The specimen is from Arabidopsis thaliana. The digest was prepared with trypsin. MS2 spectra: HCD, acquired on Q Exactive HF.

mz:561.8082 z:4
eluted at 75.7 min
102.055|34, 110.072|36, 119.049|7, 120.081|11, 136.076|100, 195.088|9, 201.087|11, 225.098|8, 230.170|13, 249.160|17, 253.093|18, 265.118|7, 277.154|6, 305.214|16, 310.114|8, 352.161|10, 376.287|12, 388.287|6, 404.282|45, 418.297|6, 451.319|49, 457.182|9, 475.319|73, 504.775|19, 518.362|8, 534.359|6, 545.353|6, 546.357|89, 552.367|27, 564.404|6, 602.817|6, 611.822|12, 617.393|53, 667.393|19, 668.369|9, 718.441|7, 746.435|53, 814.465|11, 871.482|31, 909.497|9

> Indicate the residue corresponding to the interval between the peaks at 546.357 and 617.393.
With a residue mass of 71.037, alanine (A) matches the gap of 71.036.

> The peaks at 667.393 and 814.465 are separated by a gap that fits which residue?
The interval measures 147.072 and matches phenylalanine (F), residue mass 147.068.

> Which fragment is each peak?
[(451.319, "y1"), (552.367, "y2"), (667.393, "y3"), (814.465, "y4"), (871.482, "y5"), (504.775, "y6^2"), (611.822, "y8^2"), (668.369, "y9^2"), (404.282, "b1"), (475.319, "b2"), (546.357, "b3"), (617.393, "b4"), (746.435, "b5"), (909.497, "b6"), (534.359, "y2-H2O"), (602.817, "y8-H2O^2"), (376.287, "a1"), (518.362, "a3"), (718.441, "a5"), (195.088, "internal-HG"), (201.087, "internal-AE"), (225.098, "internal-DH-CO"), (249.160, "internal-YI-CO"), (253.093, "internal-DH"), (277.154, "internal-YI"), (310.114, "internal-DHG"), (352.161, "internal-VDH"), (457.182, "internal-DHGF"), (102.055, "Imm-E"), (110.072, "Imm-H"), (120.081, "Imm-F"), (136.076, "Imm-Y"), (305.214, "whole tag")]

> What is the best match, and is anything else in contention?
{"(tmtpro)-VAAAEYIVDHGFDTK(tmtpro)": "very strong"}